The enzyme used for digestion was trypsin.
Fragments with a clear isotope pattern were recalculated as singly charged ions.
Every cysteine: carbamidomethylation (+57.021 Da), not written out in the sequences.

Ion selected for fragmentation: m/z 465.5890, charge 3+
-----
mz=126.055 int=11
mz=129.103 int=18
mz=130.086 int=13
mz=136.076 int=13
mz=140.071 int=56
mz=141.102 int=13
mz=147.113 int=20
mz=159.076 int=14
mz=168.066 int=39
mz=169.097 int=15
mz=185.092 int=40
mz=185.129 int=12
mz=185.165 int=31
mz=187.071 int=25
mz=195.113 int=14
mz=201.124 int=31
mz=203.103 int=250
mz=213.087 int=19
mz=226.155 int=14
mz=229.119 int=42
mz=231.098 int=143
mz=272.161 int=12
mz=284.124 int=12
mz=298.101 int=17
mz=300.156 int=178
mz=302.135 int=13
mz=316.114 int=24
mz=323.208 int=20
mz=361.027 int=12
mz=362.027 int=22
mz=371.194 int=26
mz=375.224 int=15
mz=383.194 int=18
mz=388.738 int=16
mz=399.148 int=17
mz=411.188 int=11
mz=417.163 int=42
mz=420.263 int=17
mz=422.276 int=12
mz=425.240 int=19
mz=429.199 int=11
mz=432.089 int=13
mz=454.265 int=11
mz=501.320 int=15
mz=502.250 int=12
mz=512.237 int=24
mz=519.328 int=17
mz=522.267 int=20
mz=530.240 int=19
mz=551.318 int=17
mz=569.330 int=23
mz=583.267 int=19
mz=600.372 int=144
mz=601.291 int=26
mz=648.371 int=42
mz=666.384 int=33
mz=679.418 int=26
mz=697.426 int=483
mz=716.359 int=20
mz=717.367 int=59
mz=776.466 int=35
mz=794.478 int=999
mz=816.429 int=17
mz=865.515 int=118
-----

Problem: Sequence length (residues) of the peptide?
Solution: It contains 13 residues.

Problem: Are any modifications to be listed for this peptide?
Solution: No reportable modification.

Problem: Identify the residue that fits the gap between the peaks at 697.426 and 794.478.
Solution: Gap: 97.052 | Match: proline (P) | Residue mass: 97.053

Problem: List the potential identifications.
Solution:
1) TEADLAPPPKVEK (0.99)

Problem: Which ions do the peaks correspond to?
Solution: 129.103 y1-H2O, 130.086 y1-NH3, 141.102 internal AP-CO, 147.113 y1, 159.076 internal AD-CO, 169.097 internal AP, 185.129 internal LA, 187.071 internal AD, 195.113 internal PP, 201.124 internal DL-CO, 203.103 a2, 213.087 b2-H2O, 226.155 internal PK, 229.119 internal DL, 231.098 b2, 284.124 b3-H2O, 298.101 internal EAD-H2O, 300.156 internal ADL, 302.135 b3, 316.114 internal EAD, 323.208 internal PPK, 371.194 internal ADLA, 375.224 y3, 388.738 y7-H2O^2, 399.148 b4-H2O, 417.163 b4, 420.263 internal PPPK, 422.276 internal PPKV, 429.199 internal EADL, 454.265 internal PKVE, 512.237 b5-H2O, 519.328 internal PPPKV, 551.318 internal PPKVE, 583.267 b6-H2O, 600.372 y5, 648.371 internal PPPKVE, 679.418 y6-H2O, 697.426 y6, 776.466 y7-H2O, 794.478 y7, 865.515 y8